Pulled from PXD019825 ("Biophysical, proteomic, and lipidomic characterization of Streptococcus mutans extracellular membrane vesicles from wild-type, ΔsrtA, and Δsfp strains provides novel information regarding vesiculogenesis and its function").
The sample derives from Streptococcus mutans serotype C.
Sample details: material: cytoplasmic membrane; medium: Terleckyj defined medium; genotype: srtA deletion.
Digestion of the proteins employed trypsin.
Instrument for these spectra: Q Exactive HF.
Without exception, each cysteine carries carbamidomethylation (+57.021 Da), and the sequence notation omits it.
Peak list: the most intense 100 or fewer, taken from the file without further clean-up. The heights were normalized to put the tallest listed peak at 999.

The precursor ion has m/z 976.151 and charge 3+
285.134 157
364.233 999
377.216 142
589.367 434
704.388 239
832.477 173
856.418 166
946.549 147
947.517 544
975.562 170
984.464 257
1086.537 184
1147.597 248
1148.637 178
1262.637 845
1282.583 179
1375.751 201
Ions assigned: 377.216 y3 +TTR | 589.367 y5 +IV | 704.388 y6 +D | 832.477 y7 +K | 947.517 y8 +N[Deamidated] | 1262.637 y11 +DTV | 1375.751 y12 +I | 1086.537 y20 2+ | 364.233 b3 +ILH | 856.418 b7 | 984.464 b9 +GA | 285.134 internal-HF
Call: ILHFDETGAYTDTSIDTVN[Deamidated]KDIVTTR (confidence 0.85)
PTMs: deamidation on N19; Theoretical neutral mass: 2925.4244 Da; Explained intensity: 82%; Backbone bonds with an ion: 11 of 25; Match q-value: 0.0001; Organism: Streptococcus mutans